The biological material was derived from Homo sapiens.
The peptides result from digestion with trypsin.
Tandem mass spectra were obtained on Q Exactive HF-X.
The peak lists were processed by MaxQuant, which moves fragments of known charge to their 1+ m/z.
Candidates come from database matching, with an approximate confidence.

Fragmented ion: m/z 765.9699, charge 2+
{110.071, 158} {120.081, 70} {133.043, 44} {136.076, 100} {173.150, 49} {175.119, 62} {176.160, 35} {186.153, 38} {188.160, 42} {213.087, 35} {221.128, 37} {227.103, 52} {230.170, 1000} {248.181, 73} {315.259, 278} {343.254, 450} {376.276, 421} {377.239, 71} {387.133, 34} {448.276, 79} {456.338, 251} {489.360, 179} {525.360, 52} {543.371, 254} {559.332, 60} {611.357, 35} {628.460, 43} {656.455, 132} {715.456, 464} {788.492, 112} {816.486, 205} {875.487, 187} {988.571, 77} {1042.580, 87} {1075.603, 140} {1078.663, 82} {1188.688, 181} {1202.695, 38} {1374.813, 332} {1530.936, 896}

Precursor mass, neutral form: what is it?
Multiplying (m/z − 1.00728) by 2 gives a neutral mass of 1529.925 Da.

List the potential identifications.
(+229.16)-ILSLC(+57.02)PEIK(+229.16) (high, 99%)

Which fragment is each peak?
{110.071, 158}[?] {120.081, 70}[?] {133.043, 44}[Imm-C(cam)] {136.076, 100}[?] {173.150, 49}[?] {175.119, 62}[?] {176.160, 35}[?] {186.153, 38}[?] {188.160, 42}[?] {213.087, 35}[?] {221.128, 37}[?] {227.103, 52}[internal PE] {230.170, 1000}[intact tag] {248.181, 73}[?] {315.259, 278}[a(1)] {343.254, 450}[b(1)] {376.276, 421}[y(1)] {377.239, 71}[?] {387.133, 34}[internal C(+57.02)PE] {448.276, 79}[?] {456.338, 251}[b(2)] {489.360, 179}[y(2)] {525.360, 52}[b(3)-H2O] {543.371, 254}[b(3)] {559.332, 60}[?] {611.357, 35}[?] {628.460, 43}[a(4)] {656.455, 132}[b(4)] {715.456, 464}[y(4)] {788.492, 112}[a(5)] {816.486, 205}[b(5)] {875.487, 187}[y(5)] {988.571, 77}[y(6)] {1042.580, 87}[b(7)] {1075.603, 140}[y(7)] {1078.663, 82}[?] {1188.688, 181}[y(8)] {1202.695, 38}[?] {1374.813, 332}[?] {1530.936, 896}[parent]

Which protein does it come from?
Pyridoxal phosphate homeostasis protein (PLPBP, O94903), residues 82 to 90.

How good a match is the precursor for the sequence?
Calc. m/z 765.9701, error -0.3 ppm.

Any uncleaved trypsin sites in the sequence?
No missed cleavages.